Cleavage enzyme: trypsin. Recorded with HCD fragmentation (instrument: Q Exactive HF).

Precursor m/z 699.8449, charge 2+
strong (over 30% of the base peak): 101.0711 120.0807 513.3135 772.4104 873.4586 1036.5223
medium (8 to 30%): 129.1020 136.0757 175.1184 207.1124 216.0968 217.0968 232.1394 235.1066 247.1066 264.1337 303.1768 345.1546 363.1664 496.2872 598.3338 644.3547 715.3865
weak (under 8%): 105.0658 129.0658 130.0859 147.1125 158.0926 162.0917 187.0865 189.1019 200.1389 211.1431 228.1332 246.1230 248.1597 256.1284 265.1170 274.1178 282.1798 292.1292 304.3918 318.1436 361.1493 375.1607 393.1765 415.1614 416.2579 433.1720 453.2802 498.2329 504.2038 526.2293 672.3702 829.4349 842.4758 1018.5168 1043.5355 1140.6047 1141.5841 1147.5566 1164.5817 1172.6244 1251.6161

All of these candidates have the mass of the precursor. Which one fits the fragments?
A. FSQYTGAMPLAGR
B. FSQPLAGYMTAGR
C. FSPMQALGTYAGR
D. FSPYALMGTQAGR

FSQYTGAMPLAGR, labeled A.

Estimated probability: 99%
Peak identities: 101.0711 -> imm. Q, 120.0807 -> imm. F, 129.0658 -> internal GA, 136.0757 -> imm. Y, 158.0926 -> y1-NH3, 175.1184 -> y1, 207.1124 -> a2, 211.1431 -> internal PL, 216.0968 -> internal SQ, 217.0968 -> b2-H2O, 232.1394 -> y2, 235.1066 -> b2, 247.1066 -> internal YT-H2O, 264.1337 -> internal QY-CO, 265.1170 -> internal YT, 282.1798 -> internal PLA, 292.1292 -> internal QY, 303.1768 -> y3, 345.1546 -> b3-H2O, 363.1664 -> b3, 393.1765 -> internal QYT, 416.2579 -> y4, 496.2872 -> y5-NH3, 498.2329 -> a4, 513.3135 -> y5, 526.2293 -> b4, 644.3547 -> y6, 715.3865 -> y7, 772.4104 -> y8, 873.4586 -> y9, 1018.5168 -> y10-H2O, 1036.5223 -> y10, 1147.5566 -> y11-NH3, 1164.5817 -> y11, 1251.6161 -> y12